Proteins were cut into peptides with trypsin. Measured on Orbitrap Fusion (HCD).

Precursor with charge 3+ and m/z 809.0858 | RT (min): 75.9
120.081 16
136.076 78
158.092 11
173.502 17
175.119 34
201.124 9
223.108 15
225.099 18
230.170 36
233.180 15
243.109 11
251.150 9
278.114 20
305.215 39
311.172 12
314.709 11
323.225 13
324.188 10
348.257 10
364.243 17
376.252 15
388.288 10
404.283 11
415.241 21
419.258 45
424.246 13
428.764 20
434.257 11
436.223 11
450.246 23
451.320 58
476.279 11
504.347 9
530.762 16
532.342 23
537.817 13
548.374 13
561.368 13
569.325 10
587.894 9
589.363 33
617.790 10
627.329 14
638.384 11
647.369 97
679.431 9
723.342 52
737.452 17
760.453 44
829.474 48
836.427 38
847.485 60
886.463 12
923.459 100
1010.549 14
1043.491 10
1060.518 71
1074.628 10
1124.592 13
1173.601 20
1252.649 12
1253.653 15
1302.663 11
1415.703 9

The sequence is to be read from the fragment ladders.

Precursor neutral mass is 2424.236 Da (m/z 809.0858, charge state 3+).

Series: y; read from: C-terminus; start: water plus a proton (19.018):
y1 175.119: +156.101 = R
y3 450.246: +275.127 = a gap (could be F + Q, in either order)
y 723.342: +273.096 = a gap (could be C(+57.02) + L/I, or S + W, in either order)
y 836.427: +113.085 = L/I
y 923.459: +87.032 = S
y 1060.518: +137.059 = H
y 1173.601: +113.083 = L/I
y 1415.703: +242.102 = a gap (could be N + Q, in either order)
Difference between MH+ and the last y ion: 1009.54 = a gap (residues unknown)

b ions read from the N-terminal end; the starting point is a proton (1.007):
b1 419.258: +418.251 = N with the terminal +304.21
b2 532.342: +113.084 = L/I
b3 647.369: +115.027 = D
b4 760.453: +113.084 = L/I
b5 847.485: +87.032 = S
b6 1010.549: +163.064 = Y
b7 1124.592: +114.043 = N
b8 1252.649: +128.057 = Q

Partial sequence: (tmtpro)-NLDLSYNQLHSL[gap 273.096][gap 275.127]R. Each L may be isoleucine.

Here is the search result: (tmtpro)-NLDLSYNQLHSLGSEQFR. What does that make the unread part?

273.096: GSE, 273.096 by calculation
275.127: QF, 275.127 by calculation
Calculated mass 2424.236 Da; observed 2424.236 Da.

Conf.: 0.99
Fragment matches: y1 = 175.119 | y3 = 450.246 | y6 = 723.342 | y7 = 836.427 | y8 = 923.459 | y9 = 1060.518 | y9^2 = 530.762 | y10 = 1173.601 | y12 = 1415.703 | b1 = 419.258 | b2 = 532.342 | b3 = 647.369 | b4 = 760.453 | b5 = 847.485 | b6 = 1010.549 | b7 = 1124.592 | b8 = 1252.649 | y1-NH3 = 158.092 | y9-NH3 = 1043.491 | b5-H2O = 829.474 | a2 = 504.347 | LS internal = 201.124 | HS internal = 225.099 | NQ internal = 243.109 | LH internal = 251.150 | YN internal = 278.114 | Imm-F = 120.081 | Imm-Y = 136.076 | cleaved tag = 305.215 | b8 isotope = 1253.653